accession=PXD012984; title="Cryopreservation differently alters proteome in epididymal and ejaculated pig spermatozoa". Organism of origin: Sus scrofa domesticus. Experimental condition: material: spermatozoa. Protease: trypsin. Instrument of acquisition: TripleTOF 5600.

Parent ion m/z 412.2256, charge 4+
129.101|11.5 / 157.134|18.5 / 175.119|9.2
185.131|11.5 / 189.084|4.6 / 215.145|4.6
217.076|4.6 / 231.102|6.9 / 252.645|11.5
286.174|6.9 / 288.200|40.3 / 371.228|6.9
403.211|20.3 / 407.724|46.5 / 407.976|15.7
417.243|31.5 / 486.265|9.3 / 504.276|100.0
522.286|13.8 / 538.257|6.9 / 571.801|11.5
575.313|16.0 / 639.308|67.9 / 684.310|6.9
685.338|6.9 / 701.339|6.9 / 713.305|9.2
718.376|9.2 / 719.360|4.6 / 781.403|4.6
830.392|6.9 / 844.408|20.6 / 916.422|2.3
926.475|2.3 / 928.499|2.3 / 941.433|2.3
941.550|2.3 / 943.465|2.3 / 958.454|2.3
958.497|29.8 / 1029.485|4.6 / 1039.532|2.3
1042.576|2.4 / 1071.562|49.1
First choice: KVTEENKELASELR
Assignment confidence: 99%
Chemical formula: C69H120N20O26
Calculated monoisotopic mass: 1644.8683 Da
Matched intensity: 60%
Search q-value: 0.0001
Measured neutral mass: 1644.873 Da
Residues the ladder does not order: K1-N6, K7-E8
Peak annotations:
129.101|11.5 ? / 157.134|18.5 ? / 175.119|9.2 y1
185.131|11.5 ? / 189.084|4.6 ? / 215.145|4.6 ?
217.076|4.6 ? / 231.102|6.9 ? / 252.645|11.5 y4 2+
286.174|6.9 ? / 288.200|40.3 y2 / 371.228|6.9 KEL internal
403.211|20.3 ? / 407.724|46.5 p-H2O 4+ / 407.976|15.7 p-NH3 4+
417.243|31.5 y3 / 486.265|9.3 y4-H2O / 504.276|100.0 y4
522.286|13.8 ? / 538.257|6.9 ? / 571.801|11.5 b10 2+
575.313|16.0 y5 / 639.308|67.9 ? / 684.310|6.9 b6-NH3
685.338|6.9 ? / 701.339|6.9 b6 / 713.305|9.2 ?
718.376|9.2 ? / 719.360|4.6 ? / 781.403|4.6 ?
830.392|6.9 ? / 844.408|20.6 ? / 916.422|2.3 ?
926.475|2.3 ? / 928.499|2.3 y8-NH3 / 941.433|2.3 ?
941.550|2.3 ? / 943.465|2.3 ? / 958.454|2.3 ?
958.497|29.8 b8 / 1029.485|4.6 ? / 1039.532|2.3 ?
1042.576|2.4 ? / 1071.562|49.1 b9